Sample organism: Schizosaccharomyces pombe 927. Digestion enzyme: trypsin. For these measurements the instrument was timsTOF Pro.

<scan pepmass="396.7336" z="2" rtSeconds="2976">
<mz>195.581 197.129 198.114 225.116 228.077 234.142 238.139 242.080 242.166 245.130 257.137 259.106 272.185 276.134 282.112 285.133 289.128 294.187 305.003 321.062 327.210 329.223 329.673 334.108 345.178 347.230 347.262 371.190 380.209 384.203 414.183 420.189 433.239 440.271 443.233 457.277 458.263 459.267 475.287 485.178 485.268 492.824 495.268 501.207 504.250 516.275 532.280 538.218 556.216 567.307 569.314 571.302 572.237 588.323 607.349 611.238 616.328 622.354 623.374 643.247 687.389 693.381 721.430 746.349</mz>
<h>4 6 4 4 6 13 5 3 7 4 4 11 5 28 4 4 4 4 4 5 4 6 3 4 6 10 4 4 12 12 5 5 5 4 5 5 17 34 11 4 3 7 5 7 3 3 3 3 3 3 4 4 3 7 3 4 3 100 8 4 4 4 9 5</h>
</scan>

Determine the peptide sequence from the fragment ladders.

Precursor m/z = 396.7336, charge = 2+, neutral mass = 791.453 Da.

With water plus a proton (19.018) as the starting point, the y ladder from the C-terminus reads:
y2 234.142: +215.124 = a gap consistent with K + S
y3 347.230: +113.088 = L/I
y4 475.287: +128.057 = Q
y5 622.354: +147.067 = F
y6 721.430: +99.076 = V
The last y ion falls 71.03 short of MH+, which corresponds to A

These steps get as far as AVFQL<215.124>, leaving the gaps open. Each L may be isoleucine.

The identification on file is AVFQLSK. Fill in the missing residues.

215.124 Da is SK, whose residues add up to 215.127.
Its calculated mass is 791.454 Da, and the precursor gives 791.453.

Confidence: very strong
Annotated peaks: 622.354: y5, 458.263: y4-NH3, 234.142: y2, 475.287: y4, 347.230: y3, 721.430: y6, 329.223: y3-H2O, 457.277: y4-H2O